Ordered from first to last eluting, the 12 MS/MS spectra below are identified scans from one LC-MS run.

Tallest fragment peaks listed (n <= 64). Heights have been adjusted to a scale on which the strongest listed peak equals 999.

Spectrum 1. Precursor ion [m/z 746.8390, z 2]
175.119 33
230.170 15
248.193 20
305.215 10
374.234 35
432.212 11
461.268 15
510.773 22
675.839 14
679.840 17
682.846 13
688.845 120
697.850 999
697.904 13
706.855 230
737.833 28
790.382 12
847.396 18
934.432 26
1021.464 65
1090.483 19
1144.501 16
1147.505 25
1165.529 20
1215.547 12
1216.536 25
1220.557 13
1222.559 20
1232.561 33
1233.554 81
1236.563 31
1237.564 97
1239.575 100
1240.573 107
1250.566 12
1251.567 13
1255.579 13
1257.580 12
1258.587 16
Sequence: (tmtpro)-S(ph)SSGSGGGGTAGAR
Certainty: 90%
Intensity explained: 51% | Cleavages seen: 5 of 13 | Residues the ladder does not order: S5-A13
Fragment matches: y1 = 175.119, whole tag = 305.215, b2-H3PO4 = 461.268, parent-H3PO4^2+ = 697.850, parent-H2O^2+ = 737.833, y10 = 790.382, y11 = 847.396, y12 = 934.432, y13 = 1021.464

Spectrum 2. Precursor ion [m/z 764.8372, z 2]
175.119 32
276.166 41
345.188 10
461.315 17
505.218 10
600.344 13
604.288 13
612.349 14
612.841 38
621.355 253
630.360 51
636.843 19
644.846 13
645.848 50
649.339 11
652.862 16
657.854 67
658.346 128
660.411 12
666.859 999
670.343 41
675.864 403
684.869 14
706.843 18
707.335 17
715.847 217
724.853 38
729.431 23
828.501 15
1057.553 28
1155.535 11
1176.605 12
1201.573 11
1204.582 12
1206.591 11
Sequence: (tmtpro)-RQAS(ph)VC(cam)S(ph)TR
Certainty: 90%
Intensity explained: 15% | Cleavages seen: 4 of 8 | Residues the ladder does not order: Q2-A3, S4-S7
Fragment matches: y1 = 175.119, y2 = 276.166, y3-H3PO4 = 345.188, b1 = 461.315, y4-H3PO4 = 505.218, y5-H3PO4 = 604.288, b3 = 660.411, parent-H3PO4^2+ = 715.847, b4-H3PO4 = 729.431, b5-H3PO4 = 828.501, b7-H3PO4 = 1155.535

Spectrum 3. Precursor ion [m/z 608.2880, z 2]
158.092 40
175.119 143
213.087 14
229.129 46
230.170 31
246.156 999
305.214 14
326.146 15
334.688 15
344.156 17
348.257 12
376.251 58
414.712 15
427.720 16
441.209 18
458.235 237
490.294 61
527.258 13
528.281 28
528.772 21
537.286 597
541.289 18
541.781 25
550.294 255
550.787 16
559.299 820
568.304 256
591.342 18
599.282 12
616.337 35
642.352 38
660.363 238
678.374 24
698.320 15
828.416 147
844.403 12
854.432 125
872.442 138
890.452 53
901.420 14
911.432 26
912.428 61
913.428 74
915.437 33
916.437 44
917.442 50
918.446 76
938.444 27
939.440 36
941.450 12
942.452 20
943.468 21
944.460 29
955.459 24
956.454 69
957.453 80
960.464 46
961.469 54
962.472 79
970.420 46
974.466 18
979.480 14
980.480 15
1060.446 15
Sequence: (tmtpro)-ANTS(ph)PDAR
Certainty: 99%
Intensity explained: 52% | Cleavages seen: 6 of 7 | Residues the ladder does not order: P5-D6
Fragment matches: y1-NH3 = 158.092, y1 = 175.119, int. PD = 213.087, y2-NH3 = 229.129, y2 = 246.156, whole tag = 305.214, y3-NH3 = 344.156, a1 = 348.257, b1 = 376.251, y4-NH3 = 441.209, y4 = 458.235, b2 = 490.294, y5-H3PO4 = 527.258, parent-H3PO4^2+ = 559.299, b3 = 591.342, parent-H2O^2+ = 599.282, b4-H3PO4 = 660.363, b6-H3PO4 = 872.442, b6 = 970.420

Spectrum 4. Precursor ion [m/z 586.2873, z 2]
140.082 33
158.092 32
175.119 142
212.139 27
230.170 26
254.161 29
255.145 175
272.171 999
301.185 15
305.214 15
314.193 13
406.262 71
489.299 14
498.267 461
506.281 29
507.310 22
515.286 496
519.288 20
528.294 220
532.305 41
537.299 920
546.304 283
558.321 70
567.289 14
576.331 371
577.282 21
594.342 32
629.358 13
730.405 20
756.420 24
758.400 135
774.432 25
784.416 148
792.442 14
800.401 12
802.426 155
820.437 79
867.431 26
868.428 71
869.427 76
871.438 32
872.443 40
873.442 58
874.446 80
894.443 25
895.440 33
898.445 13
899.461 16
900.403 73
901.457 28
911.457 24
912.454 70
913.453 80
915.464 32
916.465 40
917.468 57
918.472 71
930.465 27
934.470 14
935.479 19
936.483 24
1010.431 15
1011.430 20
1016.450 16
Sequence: (tmtpro)-TTS(ph)PEPR
Certainty: 98%
Intensity explained: 56% | Cleavages seen: 5 of 6 | Residues the ladder does not order: P4-E5
Fragment matches: y1-NH3 = 158.092, y1 = 175.119, y2-H2O = 254.161, y2-NH3 = 255.145, y2 = 272.171, whole tag = 305.214, b1 = 406.262, b2-H2O = 489.299, y4 = 498.267, b2 = 507.310, parent-H3PO4^2+ = 537.299, y5-H3PO4 = 567.289, b3-H3PO4 = 576.331, parent-H2O^2+ = 577.282, b5-H3PO4 = 802.426, b5 = 900.403

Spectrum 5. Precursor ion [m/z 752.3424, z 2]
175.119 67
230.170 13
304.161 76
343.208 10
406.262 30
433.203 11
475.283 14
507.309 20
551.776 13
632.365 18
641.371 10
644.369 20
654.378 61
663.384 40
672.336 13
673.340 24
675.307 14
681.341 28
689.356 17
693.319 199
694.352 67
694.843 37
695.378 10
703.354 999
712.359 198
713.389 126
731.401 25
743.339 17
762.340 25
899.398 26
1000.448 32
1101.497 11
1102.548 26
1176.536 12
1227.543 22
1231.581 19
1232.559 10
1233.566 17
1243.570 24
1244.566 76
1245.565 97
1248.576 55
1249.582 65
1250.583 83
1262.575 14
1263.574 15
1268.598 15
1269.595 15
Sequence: (tmtpro)-TTHS(ph)PYEER
Certainty: 99%
Intensity explained: 61% | Cleavages seen: 7 of 8 | Residues the ladder does not order: P5-Y6
Fragment matches: y1 = 175.119, y2 = 304.161, b1 = 406.262, y3 = 433.203, b2 = 507.309, b7-H3PO4^2+ = 551.776, b3 = 644.369, y5-H2O = 675.307, y5 = 693.319, parent-H3PO4^2+ = 703.354, b4-H3PO4 = 713.389, parent-H2O^2+ = 743.339, y6-H3PO4 = 762.340, y7-H3PO4 = 899.398, y8-H3PO4 = 1000.448, b7-H3PO4 = 1102.548, b8-H3PO4 = 1231.581

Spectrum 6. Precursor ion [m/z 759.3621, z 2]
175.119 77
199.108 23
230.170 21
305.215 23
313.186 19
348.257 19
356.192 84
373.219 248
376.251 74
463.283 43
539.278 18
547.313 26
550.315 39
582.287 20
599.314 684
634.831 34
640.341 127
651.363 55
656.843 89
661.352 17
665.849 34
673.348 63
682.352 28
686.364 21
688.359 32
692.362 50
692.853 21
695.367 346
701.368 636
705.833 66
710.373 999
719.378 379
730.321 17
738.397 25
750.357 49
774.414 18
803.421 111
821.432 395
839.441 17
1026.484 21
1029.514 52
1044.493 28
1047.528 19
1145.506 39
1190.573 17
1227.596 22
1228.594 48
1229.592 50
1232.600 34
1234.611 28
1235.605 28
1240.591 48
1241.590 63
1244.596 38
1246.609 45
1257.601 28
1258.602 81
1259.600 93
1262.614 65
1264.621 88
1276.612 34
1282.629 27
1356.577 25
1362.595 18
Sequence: (tmtpro)-ASSTST(ph)PEPTR
Certainty: 98%
Intensity explained: 49% | Cleavages seen: 8 of 10 | Residues the ladder does not order: P7-E8, P9-T10
Fragment matches: y1 = 175.119, int. PT = 199.108, whole tag = 305.215, a1 = 348.257, y3-NH3 = 356.192, y3 = 373.219, b1 = 376.251, b2 = 463.283, b3 = 550.315, y5-NH3 = 582.287, y5 = 599.314, b4 = 651.363, y6-H3PO4 = 682.352, parent-H3PO4^2+ = 710.373, b5 = 738.397, parent-H2O^2+ = 750.357, b6-H3PO4 = 821.432, y10-H3PO4 = 1044.493, b8-H3PO4 = 1047.528, b8 = 1145.506

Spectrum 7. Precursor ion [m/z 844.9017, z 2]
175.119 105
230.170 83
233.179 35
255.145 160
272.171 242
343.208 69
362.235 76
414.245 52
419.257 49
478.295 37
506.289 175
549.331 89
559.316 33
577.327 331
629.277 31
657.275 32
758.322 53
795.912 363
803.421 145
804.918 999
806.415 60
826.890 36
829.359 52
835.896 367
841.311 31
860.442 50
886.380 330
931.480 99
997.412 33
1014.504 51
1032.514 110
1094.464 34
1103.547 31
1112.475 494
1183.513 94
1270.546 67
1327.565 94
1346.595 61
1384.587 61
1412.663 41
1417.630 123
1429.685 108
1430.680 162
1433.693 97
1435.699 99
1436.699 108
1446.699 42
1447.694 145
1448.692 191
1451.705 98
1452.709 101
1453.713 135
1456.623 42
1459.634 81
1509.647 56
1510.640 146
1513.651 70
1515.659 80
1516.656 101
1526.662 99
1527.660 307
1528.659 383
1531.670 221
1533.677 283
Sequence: (tmtpro)-GGSAPEGATY(ph)AAPR
Certainty: 99%
Intensity explained: 45% | Cleavages seen: 12 of 13 | Residues the ladder does not order: P5-E6
Fragment matches: y1 = 175.119, y2-NH3 = 255.145, y2 = 272.171, y3 = 343.208, b1 = 362.235, y4 = 414.245, b2 = 419.257, a3 = 478.295, b3 = 506.289, a4 = 549.331, b4-H2O = 559.316, b4 = 577.327, y5 = 657.275, y6 = 758.322, parent-H3PO4^2+ = 795.912, b6 = 803.421, y7 = 829.359, parent-H2O^2+ = 835.896, b7 = 860.442, y8 = 886.380, b8 = 931.480, y9-H2O = 997.412, y10-H2O = 1094.464, y10 = 1112.475, y11 = 1183.513, y12 = 1270.546, y13 = 1327.565, b11 = 1346.595, b12 = 1417.630

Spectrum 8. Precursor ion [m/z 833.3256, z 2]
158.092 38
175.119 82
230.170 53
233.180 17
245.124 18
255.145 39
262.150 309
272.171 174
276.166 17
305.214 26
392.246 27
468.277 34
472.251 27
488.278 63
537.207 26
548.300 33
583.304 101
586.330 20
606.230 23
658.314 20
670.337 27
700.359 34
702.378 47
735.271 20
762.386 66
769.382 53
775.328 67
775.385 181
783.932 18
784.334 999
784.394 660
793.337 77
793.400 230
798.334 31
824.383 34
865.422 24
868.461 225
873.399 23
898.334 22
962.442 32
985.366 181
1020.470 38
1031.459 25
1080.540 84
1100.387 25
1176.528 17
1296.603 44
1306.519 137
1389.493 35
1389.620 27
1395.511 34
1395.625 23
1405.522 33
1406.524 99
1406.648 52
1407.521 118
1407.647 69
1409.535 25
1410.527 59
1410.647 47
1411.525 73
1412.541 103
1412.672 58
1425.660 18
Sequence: (tmtpro)-YDSYES(ph)C(cam)DSR
Certainty: 99%
Intensity explained: 39% | Cleavages seen: 7 of 9 | Residues the ladder does not order: Y4-E5, C7-D8
Fragment matches: y1-NH3 = 158.092, y1 = 175.119, y2-NH3 = 245.124, y2 = 262.150, whole tag = 305.214, b1 = 468.277, y4 = 537.207, b2 = 583.304, y5-H3PO4 = 606.230, b3 = 670.337, y6-H3PO4 = 735.271, parent-H3PO4^2+ = 784.334, y7-H3PO4 = 898.334, b5 = 962.442, y8-H3PO4 = 985.366, b6-H3PO4 = 1031.459, y9-H3PO4 = 1100.387, b8-H3PO4 = 1306.519

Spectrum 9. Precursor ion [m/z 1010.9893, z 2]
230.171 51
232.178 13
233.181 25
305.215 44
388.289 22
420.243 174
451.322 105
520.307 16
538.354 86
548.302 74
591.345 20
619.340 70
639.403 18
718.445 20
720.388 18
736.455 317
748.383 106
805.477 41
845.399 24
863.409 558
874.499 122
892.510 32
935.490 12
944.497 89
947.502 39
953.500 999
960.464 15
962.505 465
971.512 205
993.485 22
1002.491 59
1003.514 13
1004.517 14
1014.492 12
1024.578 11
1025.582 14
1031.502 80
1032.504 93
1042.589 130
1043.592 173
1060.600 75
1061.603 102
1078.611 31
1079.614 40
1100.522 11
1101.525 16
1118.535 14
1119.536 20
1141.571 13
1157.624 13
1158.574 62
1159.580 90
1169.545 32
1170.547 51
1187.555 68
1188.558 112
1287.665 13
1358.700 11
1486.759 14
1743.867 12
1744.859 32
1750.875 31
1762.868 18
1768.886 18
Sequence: (tmtpro)-DQAEDPASS(ph)PTSK(tmtpro)
Certainty: 99%
Intensity explained: 40% | Cleavages seen: 12 of 12 | Residues the ladder does not order: none
Fragment matches: whole tag = 305.215, b1 = 420.243, y1 = 451.322, a2 = 520.307, y2 = 538.354, b2 = 548.302, a3 = 591.345, b3 = 619.340, y3 = 639.403, y4-H2O = 718.445, a4 = 720.388, y4 = 736.455, b4 = 748.383, y5-H3PO4 = 805.477, b5-H2O = 845.399, b5 = 863.409, y6-H3PO4 = 892.510, b6 = 960.464, b7 = 1031.502, b7 M+1 = 1032.504, y8-H3PO4 = 1060.600, b8-H2O = 1100.522, b8 = 1118.535, y8 = 1158.574, b9-H3PO4 = 1187.555

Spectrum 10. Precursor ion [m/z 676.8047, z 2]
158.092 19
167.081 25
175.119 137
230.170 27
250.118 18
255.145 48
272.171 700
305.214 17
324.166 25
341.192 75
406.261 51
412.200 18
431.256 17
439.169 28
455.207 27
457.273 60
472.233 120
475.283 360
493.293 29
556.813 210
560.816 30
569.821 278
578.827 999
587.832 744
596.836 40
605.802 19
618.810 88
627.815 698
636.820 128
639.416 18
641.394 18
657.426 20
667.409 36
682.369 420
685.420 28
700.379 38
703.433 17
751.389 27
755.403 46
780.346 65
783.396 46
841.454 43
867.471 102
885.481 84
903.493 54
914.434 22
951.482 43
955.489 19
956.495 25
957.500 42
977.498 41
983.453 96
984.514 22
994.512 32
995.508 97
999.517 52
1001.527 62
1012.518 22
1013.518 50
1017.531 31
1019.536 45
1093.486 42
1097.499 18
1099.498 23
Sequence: (tmtpro)-TS(ph)PIMS(ph)PR
Certainty: 99%
Intensity explained: 43% | Cleavages seen: 6 of 7 | Residues the ladder does not order: P3-I4
Fragment matches: y1-NH3 = 158.092, y1 = 175.119, y2-NH3 = 255.145, y2 = 272.171, whole tag = 305.214, y3-H3PO4 = 341.192, b1 = 406.261, y3 = 439.169, y4-H3PO4 = 472.233, b2-H3PO4 = 475.283, parent-H3PO4^2+ = 627.815, y6-H3PO4 = 682.369, b4-H3PO4 = 685.420, a4 = 755.403, y6 = 780.346, b4 = 783.396, b5 = 914.434, b6-H3PO4 = 983.453

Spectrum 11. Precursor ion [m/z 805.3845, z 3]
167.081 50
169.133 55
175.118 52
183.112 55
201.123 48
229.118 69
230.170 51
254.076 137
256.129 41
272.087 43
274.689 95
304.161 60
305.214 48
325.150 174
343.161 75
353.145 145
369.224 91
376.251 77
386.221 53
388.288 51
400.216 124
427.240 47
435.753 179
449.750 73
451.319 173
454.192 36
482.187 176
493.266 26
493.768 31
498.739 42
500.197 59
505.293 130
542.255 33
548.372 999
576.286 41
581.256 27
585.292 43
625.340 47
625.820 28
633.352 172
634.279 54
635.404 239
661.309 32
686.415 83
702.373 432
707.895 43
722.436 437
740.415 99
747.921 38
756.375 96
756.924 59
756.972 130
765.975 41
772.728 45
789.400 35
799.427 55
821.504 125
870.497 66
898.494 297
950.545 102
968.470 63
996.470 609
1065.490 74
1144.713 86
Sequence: (tmtpro)-AEQS(ph)PVSS(ph)DVEVSSPK(tmtpro)
Certainty: 90%
Lower-ranked matches: (tmtpro)-AEQS(ph)PVS(ph)SDVEVSSPK(tmtpro) (confidence 10%)
Intensity explained: 59% | Cleavages seen: 10 of 15 | Residues the ladder does not order: S4-V6, S7-V10
Fragment matches (best match): int. VE-CO = 201.123, int. VE = 229.118, y2^2+ = 274.689, whole tag = 305.214, b1 = 376.251, y1 = 451.319, b2 = 505.293, y2 = 548.372, b3 = 633.352, y3 = 635.404, b4-H3PO4 = 702.373, y4 = 722.436, parent-H3PO4^3+ = 772.728, b5-H3PO4 = 799.427, y5 = 821.504, b6-H3PO4 = 898.494, y6 = 950.545, a6 = 968.470, b6 = 996.470, b7-H2O = 1065.490

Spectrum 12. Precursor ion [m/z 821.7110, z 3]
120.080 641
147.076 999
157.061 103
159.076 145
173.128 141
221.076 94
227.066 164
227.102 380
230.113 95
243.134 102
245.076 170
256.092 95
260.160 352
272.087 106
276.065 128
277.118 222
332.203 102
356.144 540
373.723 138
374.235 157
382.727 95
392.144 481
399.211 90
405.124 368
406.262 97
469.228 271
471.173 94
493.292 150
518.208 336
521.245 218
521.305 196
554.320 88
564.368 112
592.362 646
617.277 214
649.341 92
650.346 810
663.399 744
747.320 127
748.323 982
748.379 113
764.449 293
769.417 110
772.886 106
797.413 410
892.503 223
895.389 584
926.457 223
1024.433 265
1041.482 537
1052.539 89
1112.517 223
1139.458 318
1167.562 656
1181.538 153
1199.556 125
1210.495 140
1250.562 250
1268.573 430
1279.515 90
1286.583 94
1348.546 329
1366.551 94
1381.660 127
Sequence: (tmtpro)-TSVATQC(cam)DPEEIIVLS(ph)DSD
Certainty: 90%
Lower-ranked matches: (tmtpro)-TSVATQC(cam)DPEEIIVLSDS(ph)D (confidence 5%)
Intensity explained: 29% | Cleavages seen: 9 of 18 | Residues the ladder does not order: P9-D17, S18-D19
Fragment matches (best match): y2 = 221.076, int. PEE = 356.144, y4-H3PO4 = 405.124, b1 = 406.262, int. PEEI = 469.228, int. DPEE = 471.173, b2 = 493.292, y5-H3PO4 = 518.208, a3 = 564.368, b3 = 592.362, y6-H3PO4 = 617.277, b4 = 663.399, b5 = 764.449, b6 = 892.503, b7 = 1052.539, b8 = 1167.562

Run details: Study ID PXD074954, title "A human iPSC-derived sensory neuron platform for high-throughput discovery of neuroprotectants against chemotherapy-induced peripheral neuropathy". Species sampled: Homo sapiens. The study builds a human iPSC-derived sensory neuron model of paclitaxel-induced axon degeneration and screens kinase inhibitors for neuroprotection, identifying STE20 kinases (MAP4K4, MINK1, TNIK) as targets. This dataset holds the 24 high-pH reversed-phase fractions of one TMTpro 18plex phosphoproteome multiplex, in which the compared conditions are mixed within each run. Conditions of this sample: run type: fraction series; extract: Fe-NTA phosphopeptide enrichment; fraction: 7. Proteolysis: trypsin. Acquisition details: instrument Orbitrap Ascend, fragmentation HCD.